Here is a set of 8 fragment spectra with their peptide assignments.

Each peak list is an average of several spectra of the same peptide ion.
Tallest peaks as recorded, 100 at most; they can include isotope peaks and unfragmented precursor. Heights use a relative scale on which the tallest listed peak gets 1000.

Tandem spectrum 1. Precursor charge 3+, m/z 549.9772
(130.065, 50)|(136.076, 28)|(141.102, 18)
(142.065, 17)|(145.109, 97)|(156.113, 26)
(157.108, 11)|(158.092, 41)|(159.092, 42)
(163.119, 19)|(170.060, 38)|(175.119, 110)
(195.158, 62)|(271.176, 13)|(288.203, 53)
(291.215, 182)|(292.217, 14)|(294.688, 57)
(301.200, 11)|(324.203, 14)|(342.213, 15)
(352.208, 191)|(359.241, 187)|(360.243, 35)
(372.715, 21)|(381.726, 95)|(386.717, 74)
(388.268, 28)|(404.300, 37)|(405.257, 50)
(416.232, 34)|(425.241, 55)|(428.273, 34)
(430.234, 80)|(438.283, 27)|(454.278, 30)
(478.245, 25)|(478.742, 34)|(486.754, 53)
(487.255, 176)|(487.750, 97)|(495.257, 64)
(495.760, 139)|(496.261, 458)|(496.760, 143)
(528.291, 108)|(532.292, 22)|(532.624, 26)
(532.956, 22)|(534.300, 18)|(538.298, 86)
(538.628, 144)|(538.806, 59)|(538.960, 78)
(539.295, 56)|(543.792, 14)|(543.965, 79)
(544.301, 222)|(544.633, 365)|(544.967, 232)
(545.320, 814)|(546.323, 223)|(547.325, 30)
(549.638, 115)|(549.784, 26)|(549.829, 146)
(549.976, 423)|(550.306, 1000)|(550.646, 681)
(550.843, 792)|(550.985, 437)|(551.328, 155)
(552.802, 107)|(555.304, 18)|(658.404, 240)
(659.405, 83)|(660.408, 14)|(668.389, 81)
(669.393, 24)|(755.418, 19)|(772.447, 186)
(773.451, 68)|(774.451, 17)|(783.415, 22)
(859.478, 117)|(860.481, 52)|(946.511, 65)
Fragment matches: y1 +R (175.119), y2 +L (288.203), y3 +A (359.241), y4 +W (545.320), y5 +I (658.404), y6 +N (772.447), y7 +S (859.478), y8 +S (946.511), b3++ +(+144.10)-K(+144.10)GN (294.688), b7++ (495.760), y1-H2O (157.108), y1-NH3 (158.092), y2-NH3 (271.176), y3-NH3 (342.213), y4-NH3 (528.291), y6-NH3 (755.418), b7-H2O++ (486.754), b7-NH3++ (487.255), b8-NH3++ (543.792), parent-NH3+++ (544.301), parent+++ (549.976), imm(W) (159.092), cleaved tag (145.109), y3 isotope (360.243), b7-NH3++ isotope (487.750), parent-NH3+++ isotope (544.633), parent-NH3+++ 2nd isotope (544.967), y4 isotope (546.323), y4 2nd isotope (547.325), y5 isotope (659.405), y5 2nd isotope (660.408), y6 isotope (773.451), y6 2nd isotope (774.451), y7 isotope (860.481)
Candidate: (+144.10)-K(+144.10)GNNSSNIWALR - near certain, 99%

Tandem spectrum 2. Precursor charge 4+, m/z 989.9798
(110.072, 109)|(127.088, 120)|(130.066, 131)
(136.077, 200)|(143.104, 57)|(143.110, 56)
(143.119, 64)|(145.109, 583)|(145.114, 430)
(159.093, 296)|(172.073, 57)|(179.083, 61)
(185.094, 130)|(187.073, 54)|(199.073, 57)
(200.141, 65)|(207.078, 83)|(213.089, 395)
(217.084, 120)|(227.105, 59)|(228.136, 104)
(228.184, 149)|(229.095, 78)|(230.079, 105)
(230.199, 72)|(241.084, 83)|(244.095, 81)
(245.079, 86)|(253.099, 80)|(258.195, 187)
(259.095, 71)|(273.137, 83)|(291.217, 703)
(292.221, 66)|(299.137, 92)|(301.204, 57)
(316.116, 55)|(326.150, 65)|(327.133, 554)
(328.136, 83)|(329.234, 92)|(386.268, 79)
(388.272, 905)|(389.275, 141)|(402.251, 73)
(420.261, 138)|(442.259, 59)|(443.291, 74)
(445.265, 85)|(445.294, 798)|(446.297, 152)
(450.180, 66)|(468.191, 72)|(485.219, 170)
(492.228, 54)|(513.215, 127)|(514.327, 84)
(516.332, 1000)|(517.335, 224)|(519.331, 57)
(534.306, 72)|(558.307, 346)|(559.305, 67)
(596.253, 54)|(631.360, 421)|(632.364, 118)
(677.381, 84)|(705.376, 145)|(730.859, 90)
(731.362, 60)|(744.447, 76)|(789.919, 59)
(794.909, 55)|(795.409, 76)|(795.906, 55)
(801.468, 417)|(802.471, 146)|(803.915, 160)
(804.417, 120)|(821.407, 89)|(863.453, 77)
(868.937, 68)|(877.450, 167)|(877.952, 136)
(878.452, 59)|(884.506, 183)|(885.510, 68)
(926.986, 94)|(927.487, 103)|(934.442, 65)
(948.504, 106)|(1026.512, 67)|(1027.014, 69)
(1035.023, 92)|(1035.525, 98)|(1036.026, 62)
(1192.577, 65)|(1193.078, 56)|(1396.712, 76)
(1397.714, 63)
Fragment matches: y1 +K(+144.10) (291.217), y2 +P (388.272), y3 +G (445.294), y4 +A (516.332), y5 +D (631.360), y6 +L (744.447), y7 +G (801.468), y8 +M(+15.99) (948.504), y12++ (730.859), b1 +(+144.10)-I (258.195), b2 +A (329.234), b4 +DN (558.307), b5 +F (705.376), b7 +DN (934.442), b12++ (803.915), b13++ +F (877.450), b14++ +V (926.986), b16++ +TD (1035.023), b19++ +EEG (1192.577), y8-CH4SO (884.506), y12-CH4SO (1396.712), b12-H2O++ (794.909), b12-NH3++ (795.409), b13-NH3++ (868.937), b16-NH3++ (1026.512), a1 (230.199), a5 (677.381), PD-CO internal (185.094), AD internal (187.073), TD-H2O internal (199.073), PD internal (213.089), TD internal (217.084), NN internal (229.095), DN internal (230.079), EE-H2O internal (241.084), DAG internal (244.095), DE internal (245.079), EE internal (259.095), EEG internal (316.116), PDN internal (327.133), PDNW internal (513.215), imm(W) (159.093), cleaved tag (145.109), y1 isotope (292.221), PDN internal isotope (328.136), y2 isotope (389.275), y3 isotope (446.297), y4 isotope (517.335), b4 isotope (559.305), y5 isotope (632.364), y12++ isotope (731.362), b12-NH3++ isotope (795.906), y7 isotope (802.471), b12++ isotope (804.417), b13++ isotope (877.952), b13++ 2nd isotope (878.452), y8-CH4SO isotope (885.510), b14++ isotope (927.487), b16-NH3++ isotope (1027.014), b16++ isotope (1035.525), b16++ 2nd isotope (1036.026), b19++ isotope (1193.078), y12-CH4SO isotope (1397.714)
Candidate: (+144.10)-IADNFDNNANTK(+144.10)FVTDEEGIPDNWM(+15.99)GLDAGPK(+144.10) - very likely, 90%; or (+144.10)-IADNFDNNANTK(+144.10)FVTDEEGIPDNW(+15.99)MGLDAGPK(+144.10) - long shot, 10%
Positional isomers that this scan does not fully resolve.
Source protein: Phosphoglycerate kinase (PGK, P27362); Protein positions: 287-318

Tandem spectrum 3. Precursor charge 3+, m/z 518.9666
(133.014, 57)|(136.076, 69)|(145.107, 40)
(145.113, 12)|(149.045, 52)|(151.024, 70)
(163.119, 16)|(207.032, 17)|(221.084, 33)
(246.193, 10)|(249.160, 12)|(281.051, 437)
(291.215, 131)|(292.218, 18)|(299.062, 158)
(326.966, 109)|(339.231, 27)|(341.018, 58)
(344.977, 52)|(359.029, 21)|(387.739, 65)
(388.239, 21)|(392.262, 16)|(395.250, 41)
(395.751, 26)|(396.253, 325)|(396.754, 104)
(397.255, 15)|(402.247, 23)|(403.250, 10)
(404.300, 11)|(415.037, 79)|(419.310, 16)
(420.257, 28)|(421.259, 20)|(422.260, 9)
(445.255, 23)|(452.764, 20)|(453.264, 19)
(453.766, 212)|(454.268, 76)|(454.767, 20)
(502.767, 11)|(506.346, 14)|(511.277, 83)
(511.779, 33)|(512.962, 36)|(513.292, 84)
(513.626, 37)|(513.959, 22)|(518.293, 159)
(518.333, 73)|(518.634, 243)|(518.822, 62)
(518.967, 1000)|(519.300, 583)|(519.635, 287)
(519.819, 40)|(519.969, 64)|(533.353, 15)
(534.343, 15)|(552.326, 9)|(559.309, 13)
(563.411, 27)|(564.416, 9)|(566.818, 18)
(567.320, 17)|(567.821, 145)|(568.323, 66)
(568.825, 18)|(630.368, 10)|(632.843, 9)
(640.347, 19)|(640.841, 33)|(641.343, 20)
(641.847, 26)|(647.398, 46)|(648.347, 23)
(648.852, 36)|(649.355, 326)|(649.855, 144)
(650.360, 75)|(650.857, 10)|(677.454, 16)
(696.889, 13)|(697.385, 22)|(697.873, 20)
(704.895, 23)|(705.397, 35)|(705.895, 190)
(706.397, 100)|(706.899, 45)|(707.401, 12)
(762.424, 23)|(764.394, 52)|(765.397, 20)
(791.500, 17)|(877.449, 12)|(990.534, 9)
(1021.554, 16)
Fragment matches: y1 +K(+144.10) (291.215), y2 +K(+144.10) (563.411), y3 +N (677.454), y3++ (339.231), y4 +N (791.500), y4++ (396.253), y5++ +D (453.766), y6 +D (1021.554), y6++ (511.277), y7++ +I (567.821), b3 +(+144.10)-IYI (534.343), b5 +DD (764.394), b8++ +NNK(+144.10) (632.843), y4-NH3++ (387.739), y5-NH3++ (445.255), y6-NH3++ (502.767), y7-NH3++ (559.309), y8-H2O++ (640.347), y8-NH3++ (640.841), a3 (506.346), parent-H2O+++ (512.962), parent-NH3+++ (513.292), parent+++ (518.967), imm(Y) (136.076), cleaved tag (145.107), y1 isotope (292.218), y4-NH3++ isotope (388.239), y4++ isotope (396.754), y4++ 2nd isotope (397.255), y5++ isotope (454.268), y5++ 2nd isotope (454.767), y6++ isotope (511.779), parent-NH3+++ isotope (513.626), parent-NH3+++ 2nd isotope (513.959), parent+++ isotope (519.300), parent+++ 2nd isotope (519.635), parent+++ 3rd isotope (519.969), y2 isotope (564.416), y7++ isotope (568.323), y7++ 2nd isotope (568.825), y8-NH3++ isotope (641.343), y8-NH3++ 2nd isotope (641.847), b5 isotope (765.397)
Candidate: (+144.10)-IYIDDNNK(+144.10)K(+144.10) - near certain, 99%

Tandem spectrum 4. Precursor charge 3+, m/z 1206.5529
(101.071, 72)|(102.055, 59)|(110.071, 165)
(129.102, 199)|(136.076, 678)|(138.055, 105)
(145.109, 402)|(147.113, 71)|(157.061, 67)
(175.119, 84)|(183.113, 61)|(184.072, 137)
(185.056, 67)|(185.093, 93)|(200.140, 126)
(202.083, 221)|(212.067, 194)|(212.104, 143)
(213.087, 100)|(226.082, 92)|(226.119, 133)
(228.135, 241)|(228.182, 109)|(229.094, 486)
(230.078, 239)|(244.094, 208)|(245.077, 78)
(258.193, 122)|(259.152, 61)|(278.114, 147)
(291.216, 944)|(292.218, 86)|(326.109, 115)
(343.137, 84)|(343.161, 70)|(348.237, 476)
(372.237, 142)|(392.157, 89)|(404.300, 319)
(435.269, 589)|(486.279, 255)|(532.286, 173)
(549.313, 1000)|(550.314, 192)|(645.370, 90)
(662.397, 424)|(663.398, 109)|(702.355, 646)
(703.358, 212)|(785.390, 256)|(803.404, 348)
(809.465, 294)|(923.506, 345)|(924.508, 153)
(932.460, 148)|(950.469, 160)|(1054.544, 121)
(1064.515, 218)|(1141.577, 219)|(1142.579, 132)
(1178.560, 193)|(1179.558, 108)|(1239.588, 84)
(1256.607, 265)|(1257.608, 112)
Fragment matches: y1 +K(+144.10) (291.216), y2 +G (348.237), y3 +S (435.269), y4 +N (549.313), y5 +I (662.397), y6 +F (809.465), y7 +N (923.506), y8 +M (1054.544), y9 +S (1141.577), y10 +D (1256.607), b1 +(+144.10)-I (258.193), b2 +N (372.237), b3 +N (486.279), b5 +TD (702.355), b6 +T (803.404), b7 +F (950.469), b8 +N (1064.515), b9 +N (1178.560), y4-NH3 (532.286), y5-NH3 (645.370), y10-NH3 (1239.588), b6-H2O (785.390), b7-H2O (932.460), SN-H2O internal (184.072), NI-CO internal (200.140), SN internal (202.083), NI internal (228.135), NN internal (229.094), NY internal (278.114), NNN internal (343.137), NID internal (343.161), NNY internal (392.157), imm(Y) (136.076), cleaved tag (145.109), y1 isotope (292.218), y4 isotope (550.314), y5 isotope (663.398), b5 isotope (703.358), y7 isotope (924.508), y9 isotope (1142.579), b9 isotope (1179.558), y10 isotope (1257.608)
Candidate: (+144.10)-INNTDTFNNYNNNYGGSSNIDSMNFINSGK(+144.10) - near certain, 99%

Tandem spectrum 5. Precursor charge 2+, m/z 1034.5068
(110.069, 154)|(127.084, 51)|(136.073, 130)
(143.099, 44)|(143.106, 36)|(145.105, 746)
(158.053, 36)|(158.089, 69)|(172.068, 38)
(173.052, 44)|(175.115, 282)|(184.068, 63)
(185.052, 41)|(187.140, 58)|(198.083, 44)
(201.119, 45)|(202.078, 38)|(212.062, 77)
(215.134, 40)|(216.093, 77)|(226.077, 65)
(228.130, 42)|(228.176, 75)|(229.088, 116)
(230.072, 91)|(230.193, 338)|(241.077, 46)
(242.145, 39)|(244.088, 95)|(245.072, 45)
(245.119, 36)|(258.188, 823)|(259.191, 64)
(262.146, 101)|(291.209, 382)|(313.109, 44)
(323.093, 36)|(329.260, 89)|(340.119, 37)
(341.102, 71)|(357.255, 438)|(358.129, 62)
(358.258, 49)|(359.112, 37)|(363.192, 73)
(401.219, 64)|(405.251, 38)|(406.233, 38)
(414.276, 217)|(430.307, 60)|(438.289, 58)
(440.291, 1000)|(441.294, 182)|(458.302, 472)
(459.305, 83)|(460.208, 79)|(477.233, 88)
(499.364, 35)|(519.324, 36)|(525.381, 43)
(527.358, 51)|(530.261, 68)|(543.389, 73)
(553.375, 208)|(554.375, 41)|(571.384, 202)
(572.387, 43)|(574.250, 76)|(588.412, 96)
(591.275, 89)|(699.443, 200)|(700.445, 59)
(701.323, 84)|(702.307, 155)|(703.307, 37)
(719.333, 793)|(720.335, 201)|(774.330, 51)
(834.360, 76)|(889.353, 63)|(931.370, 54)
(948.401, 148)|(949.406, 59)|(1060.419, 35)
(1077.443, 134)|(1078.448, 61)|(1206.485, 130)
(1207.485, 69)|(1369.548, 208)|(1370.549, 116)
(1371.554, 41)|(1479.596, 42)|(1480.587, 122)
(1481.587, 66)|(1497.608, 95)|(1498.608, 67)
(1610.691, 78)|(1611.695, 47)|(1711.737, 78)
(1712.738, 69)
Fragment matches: y1 +R (175.115), y2 +S (262.146), y3 +T (363.192), y4 +N (477.233), y5 +N (591.275), y6 +Q (719.333), y7 +D (834.360), y8 +N (948.401), y9 +E (1077.443), y10 +E (1206.485), y11 +Y (1369.548), y12 +Q (1497.608), y13 +L (1610.691), y14 +T (1711.737), b1 +(+144.10)-L (258.188), b2 +V (357.255), b3 +T (458.302), b4 +L (571.384), b5 +Q (699.443), y1-NH3 (158.089), y2-NH3 (245.119), y4-NH3 (460.208), y5-NH3 (574.250), y6-H2O (701.323), y6-NH3 (702.307), y8-NH3 (931.370), y9-NH3 (1060.419), y12-H2O (1479.596), y12-NH3 (1480.587), b3-H2O (440.291), b4-H2O (553.375), a1 (230.193), a2 (329.260), a3 (430.307), a4 (543.389), TL-CO internal (187.140), NT-H2O internal (198.083), VT internal (201.119), ND-CO internal (202.078), TL internal (215.134), NT internal (216.093), EN-H2O internal (226.077), NN internal (229.088), ND internal (230.072), LQ internal (242.145), EN internal (244.088), END-H2O internal (341.102), NDQ internal (358.129), END internal (359.112), imm(Y) (136.073), cleaved tag (145.105), b1 isotope (259.191), b2 isotope (358.258), b3-H2O isotope (441.294), b3 isotope (459.305), b4-H2O isotope (554.375), b4 isotope (572.387), b5 isotope (700.445), y6-NH3 isotope (703.307), y6 isotope (720.335), y8 isotope (949.406), y9 isotope (1078.448), y10 isotope (1207.485), y11 isotope (1370.549), y11 2nd isotope (1371.554), y12-NH3 isotope (1481.587), y12 isotope (1498.608), y13 isotope (1611.695), y14 isotope (1712.738)
Candidate: (+144.10)-LVTLQYEENDQNNTSR - near certain, 99%

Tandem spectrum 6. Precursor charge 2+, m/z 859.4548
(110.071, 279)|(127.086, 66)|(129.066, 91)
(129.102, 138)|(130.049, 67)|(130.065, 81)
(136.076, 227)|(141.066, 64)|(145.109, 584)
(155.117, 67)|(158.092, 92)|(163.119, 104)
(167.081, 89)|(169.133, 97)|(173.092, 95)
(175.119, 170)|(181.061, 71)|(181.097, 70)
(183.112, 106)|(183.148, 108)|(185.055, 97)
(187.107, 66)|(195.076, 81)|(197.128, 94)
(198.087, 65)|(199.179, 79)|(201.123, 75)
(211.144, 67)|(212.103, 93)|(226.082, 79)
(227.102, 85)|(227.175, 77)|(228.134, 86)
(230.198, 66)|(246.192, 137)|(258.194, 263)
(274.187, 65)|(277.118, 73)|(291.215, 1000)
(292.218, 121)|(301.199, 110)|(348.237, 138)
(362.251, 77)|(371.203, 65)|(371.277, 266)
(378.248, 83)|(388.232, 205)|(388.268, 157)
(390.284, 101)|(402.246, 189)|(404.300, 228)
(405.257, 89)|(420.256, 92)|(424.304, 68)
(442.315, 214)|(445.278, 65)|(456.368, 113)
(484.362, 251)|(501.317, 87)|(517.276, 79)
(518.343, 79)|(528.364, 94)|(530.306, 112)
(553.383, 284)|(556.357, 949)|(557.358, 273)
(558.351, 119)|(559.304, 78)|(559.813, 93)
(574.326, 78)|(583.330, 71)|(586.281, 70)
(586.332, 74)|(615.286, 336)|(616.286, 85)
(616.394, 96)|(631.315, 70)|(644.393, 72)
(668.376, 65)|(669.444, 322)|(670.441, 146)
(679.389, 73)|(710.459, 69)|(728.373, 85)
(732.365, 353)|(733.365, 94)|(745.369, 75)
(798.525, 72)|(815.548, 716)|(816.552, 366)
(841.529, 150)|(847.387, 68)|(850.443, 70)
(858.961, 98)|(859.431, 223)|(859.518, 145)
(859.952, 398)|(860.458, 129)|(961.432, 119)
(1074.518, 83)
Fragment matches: y1 +R (175.119), y2 +V (274.187), y3 +N (388.232), y4 +E (517.276), y5 +N (631.315), y6 +T (732.365), y7 +D (847.387), y8 +N (961.432), y9 +L (1074.518), b1 +(+144.10)-L (258.194), b2 +I (371.277), b3 +L (484.362), b4 +C(+57.02) (644.393), y1-NH3 (158.092), y3-NH3 (371.203), a1 (230.198), a3 (456.368), a4 (616.394), parent-H2O++ (850.443), cleaved tag (145.109), y6 isotope (733.365)
Candidate: (+144.10)-LILC(+57.02)LNDTNENVR - near certain, 99%

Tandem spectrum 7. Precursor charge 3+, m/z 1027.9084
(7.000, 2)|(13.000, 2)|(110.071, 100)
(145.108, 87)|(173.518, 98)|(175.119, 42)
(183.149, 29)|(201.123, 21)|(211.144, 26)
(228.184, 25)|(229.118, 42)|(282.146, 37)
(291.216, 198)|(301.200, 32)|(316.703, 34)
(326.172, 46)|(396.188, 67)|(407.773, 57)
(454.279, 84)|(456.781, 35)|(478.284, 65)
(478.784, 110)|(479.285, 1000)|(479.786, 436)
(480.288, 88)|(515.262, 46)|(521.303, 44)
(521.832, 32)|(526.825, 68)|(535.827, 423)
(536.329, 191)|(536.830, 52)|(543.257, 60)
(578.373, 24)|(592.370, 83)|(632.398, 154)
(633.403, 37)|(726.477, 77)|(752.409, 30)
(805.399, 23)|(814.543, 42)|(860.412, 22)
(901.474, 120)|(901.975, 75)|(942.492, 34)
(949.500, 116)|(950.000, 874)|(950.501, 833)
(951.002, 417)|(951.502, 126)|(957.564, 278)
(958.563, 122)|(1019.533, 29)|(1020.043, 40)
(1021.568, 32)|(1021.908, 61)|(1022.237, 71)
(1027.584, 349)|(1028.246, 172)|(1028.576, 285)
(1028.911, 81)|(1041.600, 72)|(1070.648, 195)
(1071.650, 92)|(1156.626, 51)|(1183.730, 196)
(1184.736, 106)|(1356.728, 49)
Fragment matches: y1 +K(+144.10) (291.216), y2 +Y (454.279), y3 +K(+144.10) (726.477), y4++ +W (456.781), y5 +E (1041.600), y5++ (521.303), y6 +D (1156.626), y9++ +FSL (752.409), y12++ +PSN (901.474), y13++ +P (950.000), b3 +(+144.10)-K(+144.10)TN (632.398), b3++ (316.703), b6 +PLD (957.564), b6++ (479.285), b7 +L (1070.648), b7++ (535.827), b8 +L (1183.730), b8++ (592.370), b7-H2O++ (526.825), PL-CO internal (183.149), SL internal (201.123), PL internal (211.144), LD internal (229.118), PPS internal (282.146), PLD internal (326.172), PPSN internal (396.188), PPSNF internal (543.257), cleaved tag (145.108), b6++ isotope (479.786), b6++ 2nd isotope (480.288), b7++ isotope (536.329), b7++ 2nd isotope (536.830), b3 isotope (633.403), y12++ isotope (901.975), y13++ isotope (950.501), y13++ 2nd isotope (951.002), y13++ 3rd isotope (951.502), b6 isotope (958.563), b7 isotope (1071.650), b8 isotope (1184.736)
Candidate: (+144.10)-K(+144.10)TNPLDLLPPSNFSLDEWK(+144.10)YK(+144.10) - near certain, 99%

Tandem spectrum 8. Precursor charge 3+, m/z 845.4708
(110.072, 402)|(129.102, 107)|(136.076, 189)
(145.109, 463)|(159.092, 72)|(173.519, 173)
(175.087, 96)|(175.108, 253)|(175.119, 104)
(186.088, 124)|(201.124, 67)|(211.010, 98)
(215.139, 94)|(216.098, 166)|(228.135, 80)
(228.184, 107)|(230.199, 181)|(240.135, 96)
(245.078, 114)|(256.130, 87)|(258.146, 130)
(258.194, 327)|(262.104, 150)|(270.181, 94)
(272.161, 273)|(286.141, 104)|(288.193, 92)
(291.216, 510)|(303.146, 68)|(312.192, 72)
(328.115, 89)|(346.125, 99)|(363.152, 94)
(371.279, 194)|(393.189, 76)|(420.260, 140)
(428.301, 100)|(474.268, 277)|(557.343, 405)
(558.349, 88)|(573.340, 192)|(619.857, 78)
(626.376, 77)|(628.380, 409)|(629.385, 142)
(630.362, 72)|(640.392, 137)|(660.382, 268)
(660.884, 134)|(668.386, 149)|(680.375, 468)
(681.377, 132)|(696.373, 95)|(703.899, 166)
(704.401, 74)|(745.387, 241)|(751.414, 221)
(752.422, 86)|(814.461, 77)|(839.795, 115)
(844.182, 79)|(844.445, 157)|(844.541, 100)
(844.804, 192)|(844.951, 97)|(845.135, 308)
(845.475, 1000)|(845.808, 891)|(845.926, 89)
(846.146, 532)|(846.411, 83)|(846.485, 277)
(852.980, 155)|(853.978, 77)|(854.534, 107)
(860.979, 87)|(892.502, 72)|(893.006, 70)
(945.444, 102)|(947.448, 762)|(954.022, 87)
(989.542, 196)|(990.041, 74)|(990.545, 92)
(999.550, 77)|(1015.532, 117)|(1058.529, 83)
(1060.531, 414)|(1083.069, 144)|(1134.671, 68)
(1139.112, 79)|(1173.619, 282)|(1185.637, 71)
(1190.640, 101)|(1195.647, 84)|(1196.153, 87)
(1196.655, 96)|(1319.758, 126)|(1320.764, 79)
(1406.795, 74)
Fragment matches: y1 +K(+144.10) (291.216), y2 +E (420.260), y4 +PY (680.375), y5 +A (751.414), y9 (1319.758), y9++ (660.382), y10 +S (1406.795), y10++ (703.899), y13++ +GQL (852.980), y14++ +W(+15.99) (954.022), y15++ +A (989.542), y18++ +IGE (1139.112), b1 +(+144.10)-L (258.194), b2 +I (371.279), b3 +G (428.301), b4 +E (557.343), b5 +A (628.380), b8 +W(+15.99)GQ (1015.532), b14++ (892.502), a1 (230.199), parent-NH3+++ (839.795), parent+++ (845.475), SPA internal (256.130), PAQK(+144.10)A internal (640.392), imm(Y) (136.076), imm(W) (159.092), cleaved tag (145.109), b4 isotope (558.349), b5 isotope (629.385), y9++ isotope (660.884), y4 isotope (681.377), y10++ isotope (704.401), y5 isotope (752.422), parent+++ isotope (845.808), parent+++ 2nd isotope (846.146), parent+++ 3rd isotope (846.485), b14++ isotope (893.006), y15++ isotope (990.041), y15++ 2nd isotope (990.545), y9 isotope (1320.764)
Candidate: (+144.10)-LIGEAW(+15.99)GQLSPAQK(+144.10)APYEK(+144.10) - near certain, 99%

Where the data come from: Derived from Plasmodium falciparum. Frag. method: HCD.